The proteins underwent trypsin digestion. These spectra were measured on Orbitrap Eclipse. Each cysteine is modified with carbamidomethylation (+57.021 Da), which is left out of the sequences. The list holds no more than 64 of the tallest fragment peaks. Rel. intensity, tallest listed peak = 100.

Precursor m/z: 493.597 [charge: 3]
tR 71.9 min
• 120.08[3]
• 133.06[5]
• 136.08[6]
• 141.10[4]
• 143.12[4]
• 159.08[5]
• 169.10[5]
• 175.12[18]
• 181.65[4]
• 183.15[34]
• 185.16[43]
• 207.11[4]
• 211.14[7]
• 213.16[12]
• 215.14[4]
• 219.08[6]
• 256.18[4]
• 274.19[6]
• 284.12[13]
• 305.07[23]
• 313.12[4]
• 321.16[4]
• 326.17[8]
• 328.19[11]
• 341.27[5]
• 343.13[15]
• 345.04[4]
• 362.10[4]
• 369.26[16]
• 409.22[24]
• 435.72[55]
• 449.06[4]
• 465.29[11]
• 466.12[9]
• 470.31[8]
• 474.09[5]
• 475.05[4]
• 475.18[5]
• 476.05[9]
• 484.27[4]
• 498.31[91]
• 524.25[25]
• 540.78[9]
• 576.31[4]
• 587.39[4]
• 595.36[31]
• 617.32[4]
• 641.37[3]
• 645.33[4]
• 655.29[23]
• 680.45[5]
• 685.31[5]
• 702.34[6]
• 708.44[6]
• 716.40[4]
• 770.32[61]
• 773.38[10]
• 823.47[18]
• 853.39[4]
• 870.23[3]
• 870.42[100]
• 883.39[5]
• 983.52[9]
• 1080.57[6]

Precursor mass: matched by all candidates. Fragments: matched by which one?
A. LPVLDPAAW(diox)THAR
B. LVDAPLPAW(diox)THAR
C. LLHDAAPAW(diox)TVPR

Choice B (LVDAPLPAW(diox)THAR).

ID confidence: 0.90
Matched peaks:
175.12: y1
185.16: a2
213.16: b2
284.12: internal-DAP
328.19: b3
435.72: y7++
484.27: y4
540.78: y9++
576.31: y10++
617.32: b11++
685.31: y5-NH3
702.34: y5
773.38: y6
853.39: y7-NH3
870.42: y7
983.52: y8
1080.57: y9